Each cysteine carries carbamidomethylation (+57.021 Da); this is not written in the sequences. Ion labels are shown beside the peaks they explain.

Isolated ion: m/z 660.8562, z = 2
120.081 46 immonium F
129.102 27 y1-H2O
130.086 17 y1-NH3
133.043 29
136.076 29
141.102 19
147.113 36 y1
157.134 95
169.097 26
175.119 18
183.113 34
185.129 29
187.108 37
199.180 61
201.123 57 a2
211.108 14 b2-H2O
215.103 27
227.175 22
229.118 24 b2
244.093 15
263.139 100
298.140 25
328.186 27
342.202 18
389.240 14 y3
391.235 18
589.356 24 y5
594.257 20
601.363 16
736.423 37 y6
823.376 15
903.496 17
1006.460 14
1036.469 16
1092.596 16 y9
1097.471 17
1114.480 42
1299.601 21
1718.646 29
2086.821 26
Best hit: EVENLFSILEK (firm, 99%)
Modifications: none
Calculated monoisotopic mass: 1319.6973 Da
Explained intensity: 27%

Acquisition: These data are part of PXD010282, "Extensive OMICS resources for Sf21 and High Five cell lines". Organisms in this study: Spodoptera frugiperda and Trichoplusia ni. Experimental condition: strain: Sf21; material: cells; extract: tryptic peptides, high pH reversed-phase prefractionated; method: MaxQuant Andromeda peak list, HCD FTMS. Enzyme used for proteolysis: trypsin. Fragments with a clear isotope pattern were recalculated as singly charged ions.